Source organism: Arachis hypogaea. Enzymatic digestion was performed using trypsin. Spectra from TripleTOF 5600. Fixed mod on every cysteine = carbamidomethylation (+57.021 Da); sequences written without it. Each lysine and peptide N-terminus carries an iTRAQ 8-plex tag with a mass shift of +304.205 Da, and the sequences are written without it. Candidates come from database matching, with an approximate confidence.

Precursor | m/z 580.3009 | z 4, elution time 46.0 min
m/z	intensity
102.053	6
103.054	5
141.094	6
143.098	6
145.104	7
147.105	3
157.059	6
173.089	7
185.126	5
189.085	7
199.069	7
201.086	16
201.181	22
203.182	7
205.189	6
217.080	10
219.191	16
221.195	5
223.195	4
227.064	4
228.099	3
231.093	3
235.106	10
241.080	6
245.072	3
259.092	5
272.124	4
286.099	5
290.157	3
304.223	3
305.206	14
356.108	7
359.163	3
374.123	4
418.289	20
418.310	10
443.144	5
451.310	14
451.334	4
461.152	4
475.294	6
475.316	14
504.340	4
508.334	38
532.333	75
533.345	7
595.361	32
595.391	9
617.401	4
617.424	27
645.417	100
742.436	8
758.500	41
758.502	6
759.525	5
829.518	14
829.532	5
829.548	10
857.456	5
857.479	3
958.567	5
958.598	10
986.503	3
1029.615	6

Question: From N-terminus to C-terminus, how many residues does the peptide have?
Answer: The peptide has 17 residues.

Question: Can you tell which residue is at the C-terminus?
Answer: Lysine, symbol K.

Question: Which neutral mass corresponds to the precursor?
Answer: By the relation M = (m/z − 1.00728) × 4, M is 2317.174 Da.

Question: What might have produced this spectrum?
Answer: LGGLLAEASSEEDFSGK [0.99]

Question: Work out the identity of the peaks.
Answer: y1 = 451.310, y2 = 508.334, y3 = 595.361, y4 = 742.436, y5 = 857.456, y6 = 986.503, b1 = 418.289, b2 = 475.316, b3 = 532.333, b4 = 645.417, b5 = 758.502, b6 = 829.548, b7 = 958.598, b8 = 1029.615, a3 = 504.340, a4 = 617.424, int(AE-CO) = 173.089, int(LA) = 185.126, int(SE-CO) = 189.085, int(SE-H2O) = 199.069, int(AE) = 201.086, int(SE) = 217.080, int(ED-H2O) = 227.064, int(EE-CO) = 231.093, int(FS) = 235.106, int(EE-H2O) = 241.080, int(ED) = 245.072, int(EE) = 259.092, int(AEA) = 272.124, int(SEED) = 461.152, imm E = 102.053, whole tag = 305.206, b3 M+1 = 533.345